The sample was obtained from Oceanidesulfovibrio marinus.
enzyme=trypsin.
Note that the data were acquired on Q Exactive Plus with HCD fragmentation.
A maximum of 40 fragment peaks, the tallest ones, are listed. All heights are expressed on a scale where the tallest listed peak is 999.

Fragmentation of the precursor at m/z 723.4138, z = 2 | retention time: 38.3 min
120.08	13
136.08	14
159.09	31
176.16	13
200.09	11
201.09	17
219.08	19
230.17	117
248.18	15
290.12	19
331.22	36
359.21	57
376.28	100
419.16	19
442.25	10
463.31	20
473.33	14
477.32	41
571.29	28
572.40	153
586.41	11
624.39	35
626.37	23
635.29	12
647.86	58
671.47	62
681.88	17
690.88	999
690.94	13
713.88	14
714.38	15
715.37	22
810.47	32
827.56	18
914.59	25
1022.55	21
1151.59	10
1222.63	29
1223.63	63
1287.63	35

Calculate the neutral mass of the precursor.
It is 1444.813 Da, since (m/z − 1.00728) × 2 gives that value.

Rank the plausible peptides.
SMAELSGVVPVK(+229.16), probability 99%

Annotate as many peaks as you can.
{"b(2)": 219.08, "cleaved tag": 230.17, "b(3)": 290.12, "y(1)": 376.28, "b(4)": 419.16, "y(3)": 572.40, "y(4)": 671.47, "y(6)": 827.56, "y(7)": 914.59}

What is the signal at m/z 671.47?
m/z 671.47 is labelled y(4), which refers to the last 4 residues (VPVK), charge 1+.